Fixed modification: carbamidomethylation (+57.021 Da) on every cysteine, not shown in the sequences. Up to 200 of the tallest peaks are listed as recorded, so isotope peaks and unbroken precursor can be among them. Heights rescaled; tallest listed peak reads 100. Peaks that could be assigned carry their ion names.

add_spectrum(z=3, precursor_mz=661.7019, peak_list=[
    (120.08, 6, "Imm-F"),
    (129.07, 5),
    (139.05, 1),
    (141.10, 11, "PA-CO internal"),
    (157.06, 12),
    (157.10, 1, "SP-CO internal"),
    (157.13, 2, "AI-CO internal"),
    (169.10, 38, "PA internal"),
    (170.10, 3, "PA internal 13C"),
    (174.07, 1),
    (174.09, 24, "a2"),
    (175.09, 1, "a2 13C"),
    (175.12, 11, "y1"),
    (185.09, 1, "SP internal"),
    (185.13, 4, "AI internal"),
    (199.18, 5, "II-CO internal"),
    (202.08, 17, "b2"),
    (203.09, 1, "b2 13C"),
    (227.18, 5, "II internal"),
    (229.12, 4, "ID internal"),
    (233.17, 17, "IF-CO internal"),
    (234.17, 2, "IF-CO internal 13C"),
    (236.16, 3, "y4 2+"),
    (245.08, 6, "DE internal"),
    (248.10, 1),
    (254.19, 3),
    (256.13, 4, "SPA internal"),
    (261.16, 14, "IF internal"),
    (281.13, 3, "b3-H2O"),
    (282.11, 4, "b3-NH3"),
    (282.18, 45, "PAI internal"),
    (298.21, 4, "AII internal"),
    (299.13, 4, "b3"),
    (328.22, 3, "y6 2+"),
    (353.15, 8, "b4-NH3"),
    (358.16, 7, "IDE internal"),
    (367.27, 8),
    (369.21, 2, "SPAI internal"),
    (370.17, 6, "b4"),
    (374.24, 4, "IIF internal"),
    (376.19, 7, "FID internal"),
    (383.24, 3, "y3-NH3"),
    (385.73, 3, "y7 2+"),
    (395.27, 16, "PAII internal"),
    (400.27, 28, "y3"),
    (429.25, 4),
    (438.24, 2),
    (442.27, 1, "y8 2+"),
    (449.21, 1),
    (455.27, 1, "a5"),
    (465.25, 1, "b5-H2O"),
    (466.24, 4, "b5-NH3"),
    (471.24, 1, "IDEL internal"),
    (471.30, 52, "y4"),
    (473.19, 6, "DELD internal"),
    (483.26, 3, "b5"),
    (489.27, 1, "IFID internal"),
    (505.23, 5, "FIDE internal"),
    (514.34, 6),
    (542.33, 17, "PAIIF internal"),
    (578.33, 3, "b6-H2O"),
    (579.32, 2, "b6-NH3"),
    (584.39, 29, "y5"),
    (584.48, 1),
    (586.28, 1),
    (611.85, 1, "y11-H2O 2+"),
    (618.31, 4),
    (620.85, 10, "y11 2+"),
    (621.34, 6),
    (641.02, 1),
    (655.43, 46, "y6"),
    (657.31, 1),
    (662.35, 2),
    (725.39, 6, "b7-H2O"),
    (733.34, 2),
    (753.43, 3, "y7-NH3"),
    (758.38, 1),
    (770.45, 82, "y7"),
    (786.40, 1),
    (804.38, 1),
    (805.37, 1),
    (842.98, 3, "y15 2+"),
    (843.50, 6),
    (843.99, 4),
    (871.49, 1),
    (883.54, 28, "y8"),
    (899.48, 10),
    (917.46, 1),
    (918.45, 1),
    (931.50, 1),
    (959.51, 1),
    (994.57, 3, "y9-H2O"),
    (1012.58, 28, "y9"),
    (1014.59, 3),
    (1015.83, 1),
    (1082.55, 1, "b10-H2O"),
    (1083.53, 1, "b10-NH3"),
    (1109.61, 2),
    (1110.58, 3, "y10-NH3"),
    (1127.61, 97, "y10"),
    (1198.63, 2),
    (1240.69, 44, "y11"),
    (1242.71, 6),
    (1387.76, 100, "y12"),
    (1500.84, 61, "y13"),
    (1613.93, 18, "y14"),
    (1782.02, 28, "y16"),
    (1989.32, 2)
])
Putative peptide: NSPAIIFIDELDAIAPKR - high
Monoisotopic mass: 1982.0837 Da; Precursor error: +0.1 ppm; Share of listed intensity explained: 90%; Bonds covered: 15 of 17; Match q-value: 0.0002; Observed mass: 1982.084 Da

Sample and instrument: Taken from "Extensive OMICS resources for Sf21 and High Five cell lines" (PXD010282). The study covers Spodoptera frugiperda and Trichoplusia ni. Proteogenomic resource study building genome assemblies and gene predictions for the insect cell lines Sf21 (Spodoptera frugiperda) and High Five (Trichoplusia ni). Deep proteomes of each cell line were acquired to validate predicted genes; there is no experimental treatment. The sample: strain: High Five; material: cells; extract: tryptic peptides, high pH reversed-phase prefractionated; method: MaxQuant Andromeda peak list, HCD FTMS. Cleaved with trypsin. Fragments with a clear isotope pattern were recalculated as singly charged ions.